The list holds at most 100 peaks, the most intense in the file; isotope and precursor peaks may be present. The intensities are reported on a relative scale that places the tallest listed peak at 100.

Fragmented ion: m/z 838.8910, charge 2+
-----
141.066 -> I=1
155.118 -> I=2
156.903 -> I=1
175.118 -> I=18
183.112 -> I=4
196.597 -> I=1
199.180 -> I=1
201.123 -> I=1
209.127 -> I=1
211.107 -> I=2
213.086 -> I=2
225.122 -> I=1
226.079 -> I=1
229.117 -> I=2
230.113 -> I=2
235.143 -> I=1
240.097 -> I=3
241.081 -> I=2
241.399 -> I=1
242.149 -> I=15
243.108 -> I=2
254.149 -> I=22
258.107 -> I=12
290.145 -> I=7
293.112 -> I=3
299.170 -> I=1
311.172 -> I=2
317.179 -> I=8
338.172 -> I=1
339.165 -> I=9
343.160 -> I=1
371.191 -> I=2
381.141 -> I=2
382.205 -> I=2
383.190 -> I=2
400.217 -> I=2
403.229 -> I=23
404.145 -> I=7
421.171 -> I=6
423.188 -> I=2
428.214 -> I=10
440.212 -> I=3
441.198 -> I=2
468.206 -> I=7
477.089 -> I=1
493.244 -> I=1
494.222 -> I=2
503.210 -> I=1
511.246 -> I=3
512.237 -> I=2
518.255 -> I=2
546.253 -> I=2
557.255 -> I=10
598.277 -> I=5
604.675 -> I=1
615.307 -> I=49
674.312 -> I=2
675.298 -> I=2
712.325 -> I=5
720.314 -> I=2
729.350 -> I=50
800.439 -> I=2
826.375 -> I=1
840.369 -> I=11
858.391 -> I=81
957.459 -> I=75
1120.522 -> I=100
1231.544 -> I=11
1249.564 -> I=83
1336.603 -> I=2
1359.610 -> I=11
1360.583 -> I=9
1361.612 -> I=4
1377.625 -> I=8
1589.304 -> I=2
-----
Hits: {"[Formyl]-ASLQEYVENPDLDR": "tentative", "AS[Formyl]LQEYVENPDLDR": "tentative"}
The site of the modification is ambiguous.
Protein match: Serine/threonine-protein kinase/endoribonuclease IRE2 (ERN2, Q76MJ5)
Fragment assignments (best match): 175.118 [y1]; 183.112 [int. SL-H2O]; 201.123 [int. SL]; 211.107 [int. VE-H2O]; 213.086 [int. PD]; 229.117 [int. VE]; 230.113 [int. QE-CO]; 240.097 [int. QE-H2O]; 242.149 [int. LQ]; 258.107 [int. QE]; 290.145 [y2]; 293.112 [int. EY]; 343.160 [int. VEN]; 371.191 [int. LQE]; 400.217 [a4]; 403.229 [y3]; 421.171 [int. QEY]; 428.214 [b4]; 440.212 [int. VENP]; 441.198 [int. PDLD]; 518.255 [y4]; 557.255 [b5]; 598.277 [y5-NH3]; 615.307 [y5]; 712.325 [y6-NH3]; 720.314 [b6]; 729.350 [y6]; 858.391 [y7]; 957.459 [y8]; 1120.522 [y9]; 1231.544 [y10-H2O]; 1249.564 [y10]; 1359.610 [y11-H2O]; 1377.625 [y11]

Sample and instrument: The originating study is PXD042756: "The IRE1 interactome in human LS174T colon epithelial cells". Species sampled: Homo sapiens. Conditions of this sample: strain: LS174T; material: colon epithelial cell line. The proteins had been digested by trypsin. Instrument | Q Exactive. These are deconvoluted peaks, so an ion of higher charge, the precursor included, can appear at its 1+ m/z.